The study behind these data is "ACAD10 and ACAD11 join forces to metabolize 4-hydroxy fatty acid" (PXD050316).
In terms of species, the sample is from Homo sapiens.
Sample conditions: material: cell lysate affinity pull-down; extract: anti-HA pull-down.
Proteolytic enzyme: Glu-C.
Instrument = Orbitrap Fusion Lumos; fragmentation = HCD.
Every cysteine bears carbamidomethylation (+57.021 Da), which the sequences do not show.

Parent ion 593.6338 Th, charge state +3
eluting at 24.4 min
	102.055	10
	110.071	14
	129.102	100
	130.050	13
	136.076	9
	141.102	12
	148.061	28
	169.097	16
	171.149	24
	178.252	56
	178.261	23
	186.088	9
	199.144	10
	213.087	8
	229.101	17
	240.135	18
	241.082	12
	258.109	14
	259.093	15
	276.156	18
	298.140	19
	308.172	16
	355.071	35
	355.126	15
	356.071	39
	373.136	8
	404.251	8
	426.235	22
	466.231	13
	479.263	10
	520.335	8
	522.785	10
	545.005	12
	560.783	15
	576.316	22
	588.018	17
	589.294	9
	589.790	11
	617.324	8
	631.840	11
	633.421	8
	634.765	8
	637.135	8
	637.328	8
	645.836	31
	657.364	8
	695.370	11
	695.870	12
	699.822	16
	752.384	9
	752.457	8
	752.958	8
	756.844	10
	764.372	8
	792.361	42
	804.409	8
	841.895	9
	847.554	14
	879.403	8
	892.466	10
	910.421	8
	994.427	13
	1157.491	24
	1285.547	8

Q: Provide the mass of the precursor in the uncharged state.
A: 1777.880 Da, i.e. (m/z − 1.00728) × 3.

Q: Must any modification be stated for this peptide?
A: Modifications to report: none.

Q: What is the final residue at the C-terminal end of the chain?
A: Glutamate (E)

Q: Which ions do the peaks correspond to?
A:
148.061  y1 +E
308.172  b3 +GIH
892.466  b8
560.783  b10^2 +PM
617.324  b11^2 +I
645.836  b12^2 +G
695.370  b13^2 +V
752.384  b14^2 +N
130.050  y1-H2O
258.109  y2-H2O
259.093  y2-NH3
373.136  y3-NH3
637.328  b12-NH3^2
102.055  immonium E
110.071  immonium H
695.870  b13^2 13C

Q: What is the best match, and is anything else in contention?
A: GIHAQQKEPMIGVNQE (confident)

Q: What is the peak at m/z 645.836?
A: m/z: 645.836 | Ion: b12^2 | Description: the first 12 residues (GIHAQQKEPMIG), charge 2+

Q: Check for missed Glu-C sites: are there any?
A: Missed sites: 0.

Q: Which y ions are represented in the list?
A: y1.

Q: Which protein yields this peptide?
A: Alpha-S1-casein (CSN1S1, P02662, Bos taurus), residues 141 to 156.